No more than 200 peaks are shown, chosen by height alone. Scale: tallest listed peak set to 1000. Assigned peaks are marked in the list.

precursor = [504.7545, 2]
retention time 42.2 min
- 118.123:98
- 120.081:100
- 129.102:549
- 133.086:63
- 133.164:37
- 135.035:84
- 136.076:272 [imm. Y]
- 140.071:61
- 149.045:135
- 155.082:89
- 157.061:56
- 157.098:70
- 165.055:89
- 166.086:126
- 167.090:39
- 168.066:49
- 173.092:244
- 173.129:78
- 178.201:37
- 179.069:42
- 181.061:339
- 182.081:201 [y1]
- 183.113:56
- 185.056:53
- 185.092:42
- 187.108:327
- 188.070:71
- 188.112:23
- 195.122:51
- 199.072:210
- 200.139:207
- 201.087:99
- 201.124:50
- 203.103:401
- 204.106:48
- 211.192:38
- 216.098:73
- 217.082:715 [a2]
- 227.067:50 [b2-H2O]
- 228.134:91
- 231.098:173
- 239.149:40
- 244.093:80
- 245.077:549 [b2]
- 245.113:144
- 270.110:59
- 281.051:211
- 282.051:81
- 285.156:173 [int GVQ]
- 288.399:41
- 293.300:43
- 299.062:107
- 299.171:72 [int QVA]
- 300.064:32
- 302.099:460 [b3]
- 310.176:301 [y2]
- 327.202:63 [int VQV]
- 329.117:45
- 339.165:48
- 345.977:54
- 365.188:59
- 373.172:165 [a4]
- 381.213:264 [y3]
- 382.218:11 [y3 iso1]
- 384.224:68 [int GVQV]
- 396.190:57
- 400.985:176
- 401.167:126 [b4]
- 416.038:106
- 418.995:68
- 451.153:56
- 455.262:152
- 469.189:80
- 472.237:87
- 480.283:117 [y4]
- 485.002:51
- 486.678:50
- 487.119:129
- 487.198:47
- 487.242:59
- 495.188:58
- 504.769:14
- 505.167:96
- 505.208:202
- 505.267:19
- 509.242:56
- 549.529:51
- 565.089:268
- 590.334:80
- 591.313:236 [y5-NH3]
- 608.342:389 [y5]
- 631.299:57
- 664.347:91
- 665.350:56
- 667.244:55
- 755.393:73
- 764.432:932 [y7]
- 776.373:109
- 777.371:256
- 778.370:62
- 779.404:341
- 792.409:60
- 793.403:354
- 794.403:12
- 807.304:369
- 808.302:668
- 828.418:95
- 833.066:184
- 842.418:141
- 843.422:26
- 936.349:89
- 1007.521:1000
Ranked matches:
- DEGVQVAKY, probability 0.99
PTMs: none | Chemical formula: C44H69N11O16 | Calculated monoisotopic mass: 1007.4924 Da | Cleavages seen: 7 of 8 | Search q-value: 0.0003 | Protein match: General transcription and DNA repair factor IIH helicase subunit XPD (ERCC2, P18074) | Protein positions: 711-719 | Neutral mass: 1007.494 Da | Stretches of unproven order: D1-E2

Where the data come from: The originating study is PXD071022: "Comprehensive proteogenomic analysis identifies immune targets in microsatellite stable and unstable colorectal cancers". Sample species: Homo sapiens. Recorded for this sample: material: primary tumor tissue (large intestine); clinical group: colorectal adenocarcinoma; extract: HLA class I peptides (W6/32 immunoprecipitation). Measurement was carried out with no protease digestion. For these measurements the instrument was Orbitrap Ascend.